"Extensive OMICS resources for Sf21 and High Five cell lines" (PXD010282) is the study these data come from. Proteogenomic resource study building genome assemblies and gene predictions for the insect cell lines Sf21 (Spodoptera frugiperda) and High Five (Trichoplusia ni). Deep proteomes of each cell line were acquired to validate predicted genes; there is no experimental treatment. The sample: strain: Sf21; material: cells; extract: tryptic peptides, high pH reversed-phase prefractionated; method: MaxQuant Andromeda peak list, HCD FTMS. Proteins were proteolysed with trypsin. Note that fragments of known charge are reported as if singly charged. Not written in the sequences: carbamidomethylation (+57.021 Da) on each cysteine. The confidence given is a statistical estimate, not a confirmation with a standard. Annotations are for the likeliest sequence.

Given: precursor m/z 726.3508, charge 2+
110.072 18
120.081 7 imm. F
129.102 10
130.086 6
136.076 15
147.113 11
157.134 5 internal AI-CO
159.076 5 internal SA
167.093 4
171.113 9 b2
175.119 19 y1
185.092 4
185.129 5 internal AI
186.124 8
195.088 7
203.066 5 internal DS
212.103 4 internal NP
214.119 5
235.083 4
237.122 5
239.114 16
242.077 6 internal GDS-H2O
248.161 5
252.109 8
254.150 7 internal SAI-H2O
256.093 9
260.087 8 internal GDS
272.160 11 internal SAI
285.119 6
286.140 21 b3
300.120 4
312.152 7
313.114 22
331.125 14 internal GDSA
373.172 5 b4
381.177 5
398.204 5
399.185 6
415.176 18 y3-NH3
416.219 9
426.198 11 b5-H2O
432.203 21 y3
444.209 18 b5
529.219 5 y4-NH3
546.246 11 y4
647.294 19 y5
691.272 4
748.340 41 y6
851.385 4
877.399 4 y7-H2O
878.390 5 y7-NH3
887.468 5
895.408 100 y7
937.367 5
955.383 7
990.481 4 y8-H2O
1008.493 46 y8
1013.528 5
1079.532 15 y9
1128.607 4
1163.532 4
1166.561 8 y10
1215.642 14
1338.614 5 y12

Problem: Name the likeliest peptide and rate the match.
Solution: LGDSAIFTTNPCR - 99%

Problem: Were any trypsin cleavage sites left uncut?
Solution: The peptide contains none.

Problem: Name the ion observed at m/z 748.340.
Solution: The peak at m/z 748.340 belongs to y6, i.e. the last 6 residues (TTNPCR), charge 1+.

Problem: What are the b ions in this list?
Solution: b2, b3, b4 and b5.